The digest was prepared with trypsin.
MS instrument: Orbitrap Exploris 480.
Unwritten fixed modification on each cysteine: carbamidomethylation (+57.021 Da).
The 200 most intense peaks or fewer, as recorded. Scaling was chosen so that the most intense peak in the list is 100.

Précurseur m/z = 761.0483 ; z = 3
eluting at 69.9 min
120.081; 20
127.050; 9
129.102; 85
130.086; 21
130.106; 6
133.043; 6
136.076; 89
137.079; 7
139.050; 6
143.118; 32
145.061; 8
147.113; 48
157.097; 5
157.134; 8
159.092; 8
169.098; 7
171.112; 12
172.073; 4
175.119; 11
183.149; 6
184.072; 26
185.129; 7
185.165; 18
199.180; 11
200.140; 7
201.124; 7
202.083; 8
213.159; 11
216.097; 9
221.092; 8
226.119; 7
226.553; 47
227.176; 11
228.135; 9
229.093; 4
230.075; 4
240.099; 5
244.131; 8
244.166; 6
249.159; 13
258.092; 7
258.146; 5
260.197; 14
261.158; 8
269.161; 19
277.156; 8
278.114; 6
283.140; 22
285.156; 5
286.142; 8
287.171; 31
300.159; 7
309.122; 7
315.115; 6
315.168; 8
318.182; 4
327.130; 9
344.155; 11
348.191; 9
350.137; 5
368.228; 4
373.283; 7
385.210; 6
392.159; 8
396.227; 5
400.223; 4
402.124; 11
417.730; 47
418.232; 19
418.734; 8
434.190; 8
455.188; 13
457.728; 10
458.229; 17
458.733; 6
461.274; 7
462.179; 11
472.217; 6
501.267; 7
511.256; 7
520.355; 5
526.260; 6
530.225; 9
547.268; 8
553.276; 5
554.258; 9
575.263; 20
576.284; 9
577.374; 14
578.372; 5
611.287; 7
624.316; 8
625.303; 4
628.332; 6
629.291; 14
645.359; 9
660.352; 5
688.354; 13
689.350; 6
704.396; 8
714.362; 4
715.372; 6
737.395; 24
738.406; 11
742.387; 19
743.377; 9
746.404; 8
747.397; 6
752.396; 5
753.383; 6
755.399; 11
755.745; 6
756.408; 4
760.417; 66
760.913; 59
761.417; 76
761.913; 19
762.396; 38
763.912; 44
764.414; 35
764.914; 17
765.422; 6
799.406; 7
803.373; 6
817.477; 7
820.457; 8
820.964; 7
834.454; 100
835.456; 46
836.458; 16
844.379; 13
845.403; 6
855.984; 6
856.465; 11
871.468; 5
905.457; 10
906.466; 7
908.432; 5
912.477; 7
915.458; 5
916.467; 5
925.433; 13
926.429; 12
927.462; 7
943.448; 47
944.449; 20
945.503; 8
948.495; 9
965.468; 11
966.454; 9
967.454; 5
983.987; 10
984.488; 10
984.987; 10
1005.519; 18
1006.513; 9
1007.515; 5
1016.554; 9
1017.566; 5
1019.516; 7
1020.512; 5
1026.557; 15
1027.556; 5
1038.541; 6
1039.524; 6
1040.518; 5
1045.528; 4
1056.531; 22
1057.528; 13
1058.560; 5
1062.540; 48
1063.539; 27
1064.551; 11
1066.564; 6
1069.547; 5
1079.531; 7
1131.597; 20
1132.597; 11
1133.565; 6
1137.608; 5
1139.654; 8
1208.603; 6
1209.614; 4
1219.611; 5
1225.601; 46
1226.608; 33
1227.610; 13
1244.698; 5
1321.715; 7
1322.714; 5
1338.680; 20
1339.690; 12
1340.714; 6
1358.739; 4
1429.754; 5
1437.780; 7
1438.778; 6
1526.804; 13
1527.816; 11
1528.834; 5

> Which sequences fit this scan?
GSGINDGDKVIYGGNPCGFLIK (0.99)

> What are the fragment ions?
147.113 [y1], 260.197 [y2], 373.283 [y3], 520.355 [y4], 577.374 [y5], 737.395 [y6], 834.454 [y7], 417.730 [y7 2+], 948.495 [y8], 1005.519 [y9], 1062.540 [y10], 1225.601 [y11], 1338.680 [y12], 983.987 [y18 2+], 145.061 [b2], 202.083 [b3], 315.168 [b4], 844.379 [b9], 943.448 [b10], 1056.531 [b11], 129.102 [y1-H2O], 130.086 [y1-NH3], 127.050 [b2-H2O], 184.072 [b3-H2O], 925.433 [b10-H2O], 287.171 [a4], 915.458 [a10], 143.118 [internal GI-CO], 171.112 [internal GI], 172.073 [internal GN], 185.165 [internal VI-CO], 199.180 [internal LI-CO], 200.140 [internal IN-CO], 213.159 [internal VI], 221.092 [internal YG], 227.176 [internal LI], 228.135 [internal IN], 229.093 [internal GGN], 230.075 [internal ND], 244.131 [internal DK], 249.159 [internal IY-CO], 258.092 [internal PC], 258.146 [internal SGI], 261.158 [internal FL], 277.156 [internal IY], 278.114 [internal YGG], 285.156 [internal GIN], 318.182 [internal GFL], 392.159 [internal YGGN], 402.124 [internal NDGD], 462.179 [internal PCGF], 575.263 [internal PCGFL], 120.081 [Imm-F], 133.043 [Imm-C(cam)], 136.076 [Imm-Y], 130.106 [y1-H2O isotope], 137.079 [Imm-Y isotope], 418.232 [y7 2+ isotope], 418.734 [y7 2+ 2nd isotope], 835.456 [y7 isotope], 836.458 [y7 2nd isotope], 916.467 [a10 isotope], 926.429 [b10-H2O isotope], 944.449 [b10 isotope], 984.488 [y18 2+ isotope], 984.987 [y18 2+ 2nd isotope], 1057.528 [b11 isotope], 1063.539 [y10 isotope], 1064.551 [y10 2nd isotope], 1226.608 [y11 isotope], 1227.610 [y11 2nd isotope], 1339.690 [y12 isotope]

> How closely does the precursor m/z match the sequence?
Compared with the calculated m/z (761.0476), the error amounts to +1.0 ppm.

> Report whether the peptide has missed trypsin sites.
1 altogether: after K9.